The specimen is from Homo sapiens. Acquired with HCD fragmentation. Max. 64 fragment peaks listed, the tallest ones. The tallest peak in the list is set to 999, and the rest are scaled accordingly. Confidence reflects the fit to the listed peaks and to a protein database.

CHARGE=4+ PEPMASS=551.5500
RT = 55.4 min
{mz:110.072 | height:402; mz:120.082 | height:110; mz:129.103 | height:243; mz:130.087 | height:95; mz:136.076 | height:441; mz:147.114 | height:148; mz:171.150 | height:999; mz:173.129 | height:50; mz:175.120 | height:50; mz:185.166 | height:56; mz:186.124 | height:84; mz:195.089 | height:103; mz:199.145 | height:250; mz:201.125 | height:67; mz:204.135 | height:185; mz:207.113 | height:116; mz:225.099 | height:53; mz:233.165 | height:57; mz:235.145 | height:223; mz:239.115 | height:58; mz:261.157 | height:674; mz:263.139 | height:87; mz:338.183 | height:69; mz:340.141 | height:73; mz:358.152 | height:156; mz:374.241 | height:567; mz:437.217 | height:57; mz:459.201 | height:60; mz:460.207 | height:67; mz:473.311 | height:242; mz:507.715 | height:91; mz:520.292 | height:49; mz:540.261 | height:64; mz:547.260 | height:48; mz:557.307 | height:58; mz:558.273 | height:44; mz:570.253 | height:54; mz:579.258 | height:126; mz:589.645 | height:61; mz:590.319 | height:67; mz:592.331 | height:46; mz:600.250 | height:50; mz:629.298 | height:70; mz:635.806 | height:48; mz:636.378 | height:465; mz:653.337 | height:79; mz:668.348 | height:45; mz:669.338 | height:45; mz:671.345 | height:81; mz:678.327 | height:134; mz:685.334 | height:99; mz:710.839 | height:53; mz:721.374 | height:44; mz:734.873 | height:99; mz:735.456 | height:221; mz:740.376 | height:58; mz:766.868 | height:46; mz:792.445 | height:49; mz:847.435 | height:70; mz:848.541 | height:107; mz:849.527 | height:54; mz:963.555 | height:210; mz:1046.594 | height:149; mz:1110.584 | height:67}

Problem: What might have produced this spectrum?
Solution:
- VVYGHTVLSHM[+15.9949]DLVYVIGGK	90%

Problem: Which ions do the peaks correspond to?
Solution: 147.114 = y1 | 204.135 = y2 | 261.157 = y3 | 374.241 = y4 | 473.311 = y5 | 636.378 = y6 | 963.555 = y9 | 1110.584 = y10 | 199.145 = b2 | 678.327 = b12++ | 734.873 = b13++ | 129.103 = y1-H2O | 130.087 = y1-NH3 | 186.124 = y2-H2O | 1046.594 = y10-CH4SO | 171.150 = a2 | 173.129 = int TV-CO | 195.089 = int GH | 201.125 = int TV | 225.099 = int SH | 235.145 = int VY-CO | 239.115 = int HT | 263.139 = int VY | 338.183 = int HTV | 358.152 = int YGH | 459.201 = int YGHT | 110.072 = Imm-H | 136.076 = Imm-Y

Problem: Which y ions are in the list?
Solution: y1, y2, y3, y4, y5, y6, y9 and y10.

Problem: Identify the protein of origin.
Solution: Kelch-like protein 40 (KLHL40, Q2TBA0), residues 451 to 470.

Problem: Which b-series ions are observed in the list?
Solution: b2, b12 and b13.